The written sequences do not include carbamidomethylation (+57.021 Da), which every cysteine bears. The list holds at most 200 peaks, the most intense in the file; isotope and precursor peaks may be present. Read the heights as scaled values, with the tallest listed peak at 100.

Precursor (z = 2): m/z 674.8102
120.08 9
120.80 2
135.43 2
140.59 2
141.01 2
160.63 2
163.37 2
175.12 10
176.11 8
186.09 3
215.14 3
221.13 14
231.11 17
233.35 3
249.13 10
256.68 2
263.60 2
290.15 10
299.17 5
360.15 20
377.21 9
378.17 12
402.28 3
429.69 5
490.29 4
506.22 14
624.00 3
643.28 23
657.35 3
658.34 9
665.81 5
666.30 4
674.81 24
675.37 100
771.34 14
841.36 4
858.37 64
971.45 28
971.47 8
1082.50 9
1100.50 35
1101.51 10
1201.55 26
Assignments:
175.12 → y1
290.15 → y2
506.22 → y4
643.28 → y5
771.34 → y6
858.37 → y7
429.69 → y7^2
971.45 → y8
1100.50 → y9
1201.55 → y10
249.13 → b2
378.17 → b3
1082.50 → y9-H2O
231.11 → b2-H2O
360.15 → b3-H2O
221.13 → a2
665.81 → parent-H2O^2
666.30 → parent-NH3^2
674.81 → parent^2
120.08 → imm F
1101.51 → y9+i
Candidates:
#1 FTELSQHSEDR | 99%
Modifications: none
Precursor mass error: +0.3 ppm
Share of listed intensity explained: 67%
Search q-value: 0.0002
Residues the ladder does not order: S8-E9

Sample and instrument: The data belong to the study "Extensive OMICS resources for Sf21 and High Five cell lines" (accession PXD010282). Species in the dataset: Spodoptera frugiperda and Trichoplusia ni. The protein sample was treated with trypsin for digestion. Note that fragments of known charge are reported as if singly charged.